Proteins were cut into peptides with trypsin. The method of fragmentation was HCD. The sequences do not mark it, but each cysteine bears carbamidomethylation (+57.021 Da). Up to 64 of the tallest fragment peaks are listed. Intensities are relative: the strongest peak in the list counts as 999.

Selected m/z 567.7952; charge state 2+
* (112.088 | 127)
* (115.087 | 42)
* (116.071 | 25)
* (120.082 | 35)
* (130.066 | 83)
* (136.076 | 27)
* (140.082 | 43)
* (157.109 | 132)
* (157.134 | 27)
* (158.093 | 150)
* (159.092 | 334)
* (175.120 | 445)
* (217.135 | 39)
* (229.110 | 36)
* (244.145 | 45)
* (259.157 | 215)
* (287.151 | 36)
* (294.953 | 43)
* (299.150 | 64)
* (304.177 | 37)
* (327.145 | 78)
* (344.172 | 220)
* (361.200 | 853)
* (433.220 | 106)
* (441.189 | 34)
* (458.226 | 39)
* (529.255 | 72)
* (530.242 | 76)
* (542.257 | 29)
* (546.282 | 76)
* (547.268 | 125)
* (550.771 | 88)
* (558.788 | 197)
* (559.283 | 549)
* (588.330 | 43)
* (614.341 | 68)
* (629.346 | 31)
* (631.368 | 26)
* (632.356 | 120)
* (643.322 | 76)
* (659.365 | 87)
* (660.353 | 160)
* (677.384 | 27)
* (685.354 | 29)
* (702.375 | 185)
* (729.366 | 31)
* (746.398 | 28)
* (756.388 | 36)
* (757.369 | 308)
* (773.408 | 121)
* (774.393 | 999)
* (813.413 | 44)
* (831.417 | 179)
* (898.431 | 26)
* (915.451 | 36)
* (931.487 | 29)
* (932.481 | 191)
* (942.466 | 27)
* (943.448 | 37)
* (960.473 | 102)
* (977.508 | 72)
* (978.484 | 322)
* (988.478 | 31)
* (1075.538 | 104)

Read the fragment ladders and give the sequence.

Neutral mass 1133.576 Da (precursor m/z 567.7952, 2+).

y ladder (C-terminus first), start = water + proton (19.018):
y1 175.120: +156.102 = R
y2 361.200: +186.080 = W
y4 588.330: +227.130 = a gap consistent with A + R, or L/I + N, or Q + V
y5 702.375: +114.045 = N
y6 831.417: +129.042 = tentatively E
y7 978.484: +147.067 = F
Subtract the last y ion from the whole peptide (MH+): 156.10 = R

b ladder, read from the N-terminal end, beginning with a proton (1.007):
b2 304.177: +303.170 = a gap consistent with F + R
b3 433.220: +129.043 = tentatively E
b4 547.268: +114.048 = N
b5 660.353: +113.085 = L/I
b6 774.393: +114.040 = N
b7 960.473: +186.080 = W
From the last b ion up to MH+ less water: 156.10 = R

So far the sequence reads RF{129.043}NLNWR, with masses in place of the unread parts. Read L as L or I.

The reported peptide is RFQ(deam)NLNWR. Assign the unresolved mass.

Q(deam) weighs 129.043, for the gap of 129.043.
Its calculated mass is 1133.573 Da, and the precursor gives 1133.576.

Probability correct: 99%
Peak labels:
mz,ion
175.120,y1
361.200,y2
588.330,y4
702.375,y5
831.417,y6
978.484,y7
304.177,b2
433.220,b3
547.268,b4
660.353,b5
774.393,b6
960.473,b7
157.109,y1-H2O
158.093,y1-NH3
344.172,y2-NH3
685.354,y5-NH3
287.151,b2-NH3
529.255,b4-H2O
530.242,b4-NH3
643.322,b5-NH3
756.388,b6-H2O
757.369,b6-NH3
942.466,b7-H2O
943.448,b7-NH3
632.356,a5
746.398,a6
932.481,a7
558.788,precursor-H2O++
559.283,precursor-NH3++
112.088,R-NH3 immonium
120.082,F immonium
159.092,W immonium